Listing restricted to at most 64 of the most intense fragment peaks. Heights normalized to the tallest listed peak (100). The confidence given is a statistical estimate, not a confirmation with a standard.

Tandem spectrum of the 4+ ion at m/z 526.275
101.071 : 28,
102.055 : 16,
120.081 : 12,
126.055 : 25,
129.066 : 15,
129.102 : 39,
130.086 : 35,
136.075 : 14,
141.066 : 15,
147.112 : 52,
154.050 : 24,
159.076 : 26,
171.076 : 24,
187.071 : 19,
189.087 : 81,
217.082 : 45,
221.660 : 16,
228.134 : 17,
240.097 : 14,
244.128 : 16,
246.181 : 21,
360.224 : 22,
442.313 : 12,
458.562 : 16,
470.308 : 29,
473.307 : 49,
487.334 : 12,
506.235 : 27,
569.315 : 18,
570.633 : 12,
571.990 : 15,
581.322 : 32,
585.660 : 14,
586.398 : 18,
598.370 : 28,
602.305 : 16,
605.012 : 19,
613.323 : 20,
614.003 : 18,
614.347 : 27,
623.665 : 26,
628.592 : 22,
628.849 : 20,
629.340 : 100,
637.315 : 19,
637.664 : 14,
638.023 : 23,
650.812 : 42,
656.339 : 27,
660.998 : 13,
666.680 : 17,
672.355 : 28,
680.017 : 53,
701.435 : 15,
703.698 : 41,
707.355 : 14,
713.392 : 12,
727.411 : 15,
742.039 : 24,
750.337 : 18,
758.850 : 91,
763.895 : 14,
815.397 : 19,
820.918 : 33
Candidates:
1) SEMARHLREYQDLLNVK | 0.99
Modifications: none
Calculated mass: 2101.0739 Da
Bond coverage: 9 of 16
Observed mass: 2101.071 Da
Fragment assignments:
101.071  imm(Q)
102.055  imm(E)
129.102  y1-H2O
130.086  y1-NH3
136.075  imm(Y)
147.112  y1
189.087  a2
217.082  b2
246.181  y2
360.224  y3
473.307  y4
506.235  b12(3+)
585.660  y14(3+)
629.340  y15(3+)
637.315  b10(2+)
672.355  y16(3+)
750.337  b12-NH3(2+)
758.850  b12(2+)
815.397  b13(2+)

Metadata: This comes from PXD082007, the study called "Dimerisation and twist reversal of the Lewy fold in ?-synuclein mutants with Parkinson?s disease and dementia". The sample under study is from Homo sapiens. The sample: material: brain; extract: sarkosyl-insoluble fraction; method: label-free LC-MS/MS, Q Exactive Plus. Digestion of the proteins employed trypsin. Fragmentation was carried out by HCD.